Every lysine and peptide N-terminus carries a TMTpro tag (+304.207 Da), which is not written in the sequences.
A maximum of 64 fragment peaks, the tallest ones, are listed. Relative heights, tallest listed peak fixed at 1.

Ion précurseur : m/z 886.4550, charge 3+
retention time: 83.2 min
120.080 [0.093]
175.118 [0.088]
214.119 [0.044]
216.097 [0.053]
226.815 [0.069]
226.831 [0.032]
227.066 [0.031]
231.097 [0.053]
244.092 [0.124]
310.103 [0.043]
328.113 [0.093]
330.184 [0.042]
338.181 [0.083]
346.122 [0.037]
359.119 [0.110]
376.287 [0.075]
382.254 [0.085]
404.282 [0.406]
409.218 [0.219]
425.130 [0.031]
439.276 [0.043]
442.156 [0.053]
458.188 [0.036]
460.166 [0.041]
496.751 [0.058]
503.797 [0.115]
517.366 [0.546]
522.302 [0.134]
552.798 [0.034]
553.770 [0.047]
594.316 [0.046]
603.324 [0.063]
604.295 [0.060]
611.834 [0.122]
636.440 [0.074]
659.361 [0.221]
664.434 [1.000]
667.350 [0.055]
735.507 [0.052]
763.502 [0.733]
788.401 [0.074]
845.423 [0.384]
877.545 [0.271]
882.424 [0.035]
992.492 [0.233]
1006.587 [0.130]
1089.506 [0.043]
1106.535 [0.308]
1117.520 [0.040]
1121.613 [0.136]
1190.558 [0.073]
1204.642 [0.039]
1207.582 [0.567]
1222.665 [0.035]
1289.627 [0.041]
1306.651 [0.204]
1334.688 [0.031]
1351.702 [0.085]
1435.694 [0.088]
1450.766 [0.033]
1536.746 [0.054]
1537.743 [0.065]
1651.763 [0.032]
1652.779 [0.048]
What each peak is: 175.118 y1 +R, 338.181 y2 +Y, 409.218 y3 +A, 522.302 y4 +L, 659.361 y5 +H, 330.184 y5++, 788.401 y6 +E, 845.423 y7 +G, 992.492 y8 +F, 496.751 y8++, 1106.535 y9 +N, 553.770 y9++, 1207.582 y10 +T, 604.295 y10++, 1306.651 y11 +V, 1435.694 y12 +E, 1536.746 y13 +T, 1651.763 y14 +D, 404.282 b1 +V, 517.366 b2 +L, 664.434 b3 +F, 763.502 b4 +V, 877.545 b5 +N, 1006.587 b6 +E, 1121.613 b7 +D, 1222.665 b8 +T, 1351.702 b9 +E, 1450.766 b10 +V, 1089.506 y9-NH3, 1190.558 y10-NH3, 1289.627 y11-NH3, 1204.642 b8-H2O, 1334.688 b9-NH3, 376.287 a1, 636.440 a3, 735.507 a4, 214.119 internal VN, 216.097 internal TN, 231.097 internal TE, 244.092 internal NE, 328.113 internal EDT-H2O, 346.122 internal EDT, 359.119 internal NED, 458.188 internal VNED, 460.166 internal NEDT, 120.080 immonium F, 1537.743 y13 13C, 1652.779 y14 13C
Peptide: VLFVNEDTEVTNFGEHLAYR, very strong
Modified residues: only the fixed ones
Backbone bonds with an ion: 19 of 19
Protein match: 3-methyl-2-oxobutanoate dehydrogenase (2-methylpropanoyl-transferring) (Bd0974, Q6MP89)
Measured neutral mass: 2656.343 Da
Order taken from the database: none

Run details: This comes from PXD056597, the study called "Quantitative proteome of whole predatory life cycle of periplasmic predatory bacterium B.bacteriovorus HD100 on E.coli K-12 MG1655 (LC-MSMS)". organism=Bdellovibrio bacteriovorus HD100. Recorded for this sample: strain: HD100 and K-12 MG1655; material: cell pellet; genotype: wild type; medium: Ca/HEPES buffer. Protease: trypsin. The instrument in this experiment was Orbitrap Fusion Lumos.